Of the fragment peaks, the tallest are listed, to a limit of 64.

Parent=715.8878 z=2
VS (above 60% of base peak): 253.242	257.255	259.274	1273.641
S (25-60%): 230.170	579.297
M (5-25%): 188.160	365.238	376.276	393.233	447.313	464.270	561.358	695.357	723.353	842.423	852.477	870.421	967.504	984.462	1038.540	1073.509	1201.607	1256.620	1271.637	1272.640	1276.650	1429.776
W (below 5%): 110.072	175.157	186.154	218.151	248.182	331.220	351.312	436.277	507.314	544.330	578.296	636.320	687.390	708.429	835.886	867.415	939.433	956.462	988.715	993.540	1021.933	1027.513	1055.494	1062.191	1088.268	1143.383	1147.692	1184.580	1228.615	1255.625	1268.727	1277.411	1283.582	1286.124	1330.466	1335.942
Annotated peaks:
m/z 230.170: cleaved tag
m/z 365.238: a1
m/z 376.276: y1
m/z 393.233: b1
m/z 436.277: a2
m/z 447.313: y2
m/z 464.270: b2
m/z 544.330: y3-NH3
m/z 561.358: y3
m/z 579.297: b3
m/z 636.320: b4
m/z 695.357: a5
m/z 708.429: y4
m/z 723.353: b5
m/z 842.423: a6
m/z 852.477: y6
m/z 870.421: b6
m/z 956.462: a7
m/z 967.504: y7
m/z 984.462: b7
m/z 1038.540: y8
m/z 1055.494: b8
Candidate sequences:
1. [+229.1629]-YADGSFNAK[+229.1629], high
Mods: a TMT 6/10/11-plex tag on the N-terminus and a TMT 6/10/11-plex tag on K9; Intensity explained: 35%; Backbone bonds with an ion: 8 of 8; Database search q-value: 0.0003; Organism: Mytilus galloprovincialis

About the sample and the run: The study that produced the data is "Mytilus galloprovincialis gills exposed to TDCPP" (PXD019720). Sample source (organism): Mytilus galloprovincialis. Sample details: run type: fraction series; material: gills; mixed conditions: control, solvent control (acetone) and TDCPP 10 µg/L at 7 and 28 days; extract: high pH reversed-phase peptide fraction; fraction: fraction 4. Protease for the digest: trypsin. The experiment used LTQ Orbitrap Elite as its mass spectrometer.